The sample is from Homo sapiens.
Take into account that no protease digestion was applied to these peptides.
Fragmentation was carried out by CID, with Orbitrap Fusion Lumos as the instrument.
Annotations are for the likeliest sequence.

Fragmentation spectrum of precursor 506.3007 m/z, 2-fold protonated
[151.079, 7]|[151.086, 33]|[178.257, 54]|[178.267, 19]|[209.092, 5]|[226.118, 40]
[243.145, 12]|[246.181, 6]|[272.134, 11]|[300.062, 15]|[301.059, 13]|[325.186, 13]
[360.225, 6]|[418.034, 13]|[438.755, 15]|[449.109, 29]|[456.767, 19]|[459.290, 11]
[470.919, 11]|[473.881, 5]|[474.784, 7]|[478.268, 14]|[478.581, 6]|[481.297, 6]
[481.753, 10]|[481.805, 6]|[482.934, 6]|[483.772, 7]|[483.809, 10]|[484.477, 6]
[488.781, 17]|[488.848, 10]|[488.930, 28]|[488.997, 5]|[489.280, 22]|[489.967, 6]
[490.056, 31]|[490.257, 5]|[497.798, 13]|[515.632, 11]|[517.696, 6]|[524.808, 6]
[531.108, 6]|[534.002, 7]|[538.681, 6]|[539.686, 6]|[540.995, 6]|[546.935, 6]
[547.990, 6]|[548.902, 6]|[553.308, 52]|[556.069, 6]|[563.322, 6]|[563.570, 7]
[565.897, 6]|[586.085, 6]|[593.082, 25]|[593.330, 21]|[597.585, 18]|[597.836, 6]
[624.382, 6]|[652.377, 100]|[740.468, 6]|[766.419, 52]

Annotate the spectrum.
y2 +KV (246.181), y3 +N (360.225), y4 +V (459.290), y7 +API (740.468), b2 +RD (272.134), b5 +API (553.308), b6 +V (652.377), b7 +N (766.419), b8-H2O++ (438.755), a6 (624.382)

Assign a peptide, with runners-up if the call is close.
RDAPIVNKV (prob. 0.98)

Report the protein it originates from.
Fibronectin (FN1, P02751), residues 1162 to 1170.